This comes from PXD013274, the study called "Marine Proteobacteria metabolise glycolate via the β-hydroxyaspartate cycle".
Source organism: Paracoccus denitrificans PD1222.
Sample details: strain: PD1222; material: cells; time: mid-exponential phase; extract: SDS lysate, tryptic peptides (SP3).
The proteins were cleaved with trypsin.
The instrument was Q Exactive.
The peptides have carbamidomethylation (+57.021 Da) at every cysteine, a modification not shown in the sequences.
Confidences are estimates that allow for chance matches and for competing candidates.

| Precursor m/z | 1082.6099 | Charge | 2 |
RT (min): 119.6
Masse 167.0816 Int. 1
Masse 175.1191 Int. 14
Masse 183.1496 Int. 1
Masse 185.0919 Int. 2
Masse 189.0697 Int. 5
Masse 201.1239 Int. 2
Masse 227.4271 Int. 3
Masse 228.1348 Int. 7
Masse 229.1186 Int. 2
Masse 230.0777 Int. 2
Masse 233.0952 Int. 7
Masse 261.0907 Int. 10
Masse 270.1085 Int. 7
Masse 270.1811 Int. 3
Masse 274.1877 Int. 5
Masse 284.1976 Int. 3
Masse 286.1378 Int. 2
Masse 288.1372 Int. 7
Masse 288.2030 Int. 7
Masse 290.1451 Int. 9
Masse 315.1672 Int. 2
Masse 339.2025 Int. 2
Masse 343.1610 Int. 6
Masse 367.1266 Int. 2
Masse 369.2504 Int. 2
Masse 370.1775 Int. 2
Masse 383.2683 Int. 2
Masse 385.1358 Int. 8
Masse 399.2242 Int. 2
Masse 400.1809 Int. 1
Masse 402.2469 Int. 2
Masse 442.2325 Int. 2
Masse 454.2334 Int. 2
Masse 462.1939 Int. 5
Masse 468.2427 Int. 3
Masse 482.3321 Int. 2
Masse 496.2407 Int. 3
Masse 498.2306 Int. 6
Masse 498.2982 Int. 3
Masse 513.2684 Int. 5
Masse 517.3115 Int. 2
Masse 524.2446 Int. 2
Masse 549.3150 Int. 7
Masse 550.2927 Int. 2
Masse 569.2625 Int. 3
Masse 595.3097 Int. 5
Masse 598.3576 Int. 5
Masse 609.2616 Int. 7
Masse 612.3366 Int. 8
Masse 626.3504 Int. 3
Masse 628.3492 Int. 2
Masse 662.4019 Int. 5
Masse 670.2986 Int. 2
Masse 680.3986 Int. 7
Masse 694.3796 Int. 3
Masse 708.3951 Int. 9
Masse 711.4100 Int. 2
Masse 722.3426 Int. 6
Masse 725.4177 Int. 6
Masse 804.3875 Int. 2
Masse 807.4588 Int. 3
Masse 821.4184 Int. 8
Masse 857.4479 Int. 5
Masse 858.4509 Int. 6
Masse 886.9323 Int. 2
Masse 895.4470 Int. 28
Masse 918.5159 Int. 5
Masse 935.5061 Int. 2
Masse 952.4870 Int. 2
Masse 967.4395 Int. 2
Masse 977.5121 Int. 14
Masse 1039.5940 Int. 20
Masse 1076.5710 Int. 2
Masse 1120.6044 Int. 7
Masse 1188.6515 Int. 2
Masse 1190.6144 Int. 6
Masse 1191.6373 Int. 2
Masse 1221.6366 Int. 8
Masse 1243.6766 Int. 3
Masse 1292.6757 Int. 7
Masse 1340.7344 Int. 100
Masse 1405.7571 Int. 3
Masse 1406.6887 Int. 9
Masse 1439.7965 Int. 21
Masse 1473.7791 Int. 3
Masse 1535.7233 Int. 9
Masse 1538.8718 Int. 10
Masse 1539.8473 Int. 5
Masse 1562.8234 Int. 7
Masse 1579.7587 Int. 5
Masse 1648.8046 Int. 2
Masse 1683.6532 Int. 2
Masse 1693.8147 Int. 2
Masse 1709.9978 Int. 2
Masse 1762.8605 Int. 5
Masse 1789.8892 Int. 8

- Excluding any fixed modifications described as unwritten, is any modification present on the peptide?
  No, none to report.

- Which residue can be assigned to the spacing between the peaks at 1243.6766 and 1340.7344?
  Gap 97.0578: proline (P), residue mass 97.0528.

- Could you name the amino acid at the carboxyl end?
  The residue is arginine (R).

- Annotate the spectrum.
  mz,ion
175.1191,y1
228.1348,b2
270.1811,internal-GLV
284.1976,internal-LGL
286.1378,internal-DLG
288.2030,y2
315.1672,a3
343.1610,b3
369.2504,internal-GLVV
383.2683,internal-LGLV
399.2242,internal-DLGL
400.1809,internal-NDLG
496.2407,b5-NH3
513.2684,b5
517.3115,y5
598.3576,a6
626.3504,b6
708.3951,b7-NH3
725.4177,b7
807.4588,b8-NH3
1039.5940,y11
1243.6766,y13
1340.7344,y14
1439.7965,y15
1538.8718,y16

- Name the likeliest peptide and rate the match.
  LNDLGLVVPGFPGPATVAGTIR
P(correct): 0.99
Other candidates: none in contention

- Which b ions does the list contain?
  b2, b3, b5, b6 and b7.

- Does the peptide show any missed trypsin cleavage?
  No, none.